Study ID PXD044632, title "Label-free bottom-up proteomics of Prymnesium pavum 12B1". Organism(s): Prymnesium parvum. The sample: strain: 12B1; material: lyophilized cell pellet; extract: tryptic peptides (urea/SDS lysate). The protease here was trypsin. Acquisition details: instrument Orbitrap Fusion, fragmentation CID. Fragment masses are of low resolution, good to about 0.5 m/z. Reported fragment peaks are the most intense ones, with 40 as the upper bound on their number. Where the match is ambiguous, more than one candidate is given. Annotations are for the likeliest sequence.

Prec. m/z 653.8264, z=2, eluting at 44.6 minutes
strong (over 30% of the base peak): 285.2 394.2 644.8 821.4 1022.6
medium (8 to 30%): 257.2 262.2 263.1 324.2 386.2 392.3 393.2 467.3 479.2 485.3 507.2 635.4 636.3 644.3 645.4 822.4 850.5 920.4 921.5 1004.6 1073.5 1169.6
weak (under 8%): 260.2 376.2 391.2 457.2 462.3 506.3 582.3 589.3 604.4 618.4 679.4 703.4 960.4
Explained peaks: 589.3 y6; 703.4 y7; 850.5 y8; 921.5 y9; 1022.6 y10; 1169.6 y11; 285.2 b2; 386.2 b3; 457.2 b4; 604.4 b5; 960.4 b9; 1073.5 b10; 1004.6 y10-H2O; 257.2 a2; 644.8 prec-H2O++
Putative peptide: HFTAFNNGAISK
Est. probability: 99%
Chemical formula: C59H87N17O17
Monoisotopic mass: 1305.6466 Da
Share of listed intensity explained: 54%
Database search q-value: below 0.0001
Organism: Prymnesium parvum
Neutral mass: 1305.638 Da
Order not fixed by the main ion series: N7-A9, S11-K12